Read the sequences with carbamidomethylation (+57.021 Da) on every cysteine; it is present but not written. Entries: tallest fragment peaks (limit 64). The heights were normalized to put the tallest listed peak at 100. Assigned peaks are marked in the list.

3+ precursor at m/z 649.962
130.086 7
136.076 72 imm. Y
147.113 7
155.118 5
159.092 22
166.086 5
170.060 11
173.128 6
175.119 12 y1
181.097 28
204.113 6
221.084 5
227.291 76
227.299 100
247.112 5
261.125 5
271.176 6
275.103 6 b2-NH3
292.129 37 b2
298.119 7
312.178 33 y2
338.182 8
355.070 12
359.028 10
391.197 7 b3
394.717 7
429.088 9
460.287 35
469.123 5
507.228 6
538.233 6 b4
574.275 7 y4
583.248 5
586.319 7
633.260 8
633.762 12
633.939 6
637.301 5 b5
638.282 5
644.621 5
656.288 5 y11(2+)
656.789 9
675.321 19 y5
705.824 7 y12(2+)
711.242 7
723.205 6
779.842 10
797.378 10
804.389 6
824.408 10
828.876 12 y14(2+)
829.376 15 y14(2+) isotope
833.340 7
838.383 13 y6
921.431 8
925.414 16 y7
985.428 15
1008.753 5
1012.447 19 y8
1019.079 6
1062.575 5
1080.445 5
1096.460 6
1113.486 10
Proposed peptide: YQVM[+15.9949]VNGQSSYTFDHR, probability 99%
Chemical formula: C84H122N24O28S
Monoisotopic mass: 1946.8581 Da
Matched intensity: 34%
Species: Homo sapiens
Precursor neutral mass: 1946.864 Da

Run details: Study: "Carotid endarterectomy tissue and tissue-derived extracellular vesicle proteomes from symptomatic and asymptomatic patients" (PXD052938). Origin (species): Homo sapiens. The protease used was trypsin. Run on Orbitrap Exploris 480, fragmented with HCD.